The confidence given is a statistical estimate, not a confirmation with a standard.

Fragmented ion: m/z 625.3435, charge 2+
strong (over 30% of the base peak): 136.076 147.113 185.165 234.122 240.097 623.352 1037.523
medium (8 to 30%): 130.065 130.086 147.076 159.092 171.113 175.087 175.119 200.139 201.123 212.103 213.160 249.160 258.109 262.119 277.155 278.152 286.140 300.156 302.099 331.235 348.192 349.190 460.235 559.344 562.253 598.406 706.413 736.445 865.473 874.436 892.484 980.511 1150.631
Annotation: y9 1037.523, a2 185.165, y5 623.352, y7 865.473, y1 175.119, y6 736.445, b2 213.160, y10 1150.631, LGN(deam) internal 286.140, y8 980.511, GN(deam)E internal 302.099
ID: VLGN(deam)EIFTTVR, near certain
Modified residues: deamidation on N4 | Chemical formula: C56H92N14O18 | Share of listed intensity explained: 40% | Bond coverage: 7 of 10 | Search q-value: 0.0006 | Protein: Pyruvate kinase (pykA1, Q1LR38) | Order not shown by the fragments: F7-V10

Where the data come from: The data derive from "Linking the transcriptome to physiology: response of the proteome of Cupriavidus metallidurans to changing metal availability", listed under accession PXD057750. Biological source: Cupriavidus metallidurans CH34. Experimental condition: medium: Tris-buffered mineral salt medium with sodium gluconate. Digestion of the proteins employed trypsin. For these measurements the instrument was Orbitrap Exploris 480 and fragmentation was done by HCD.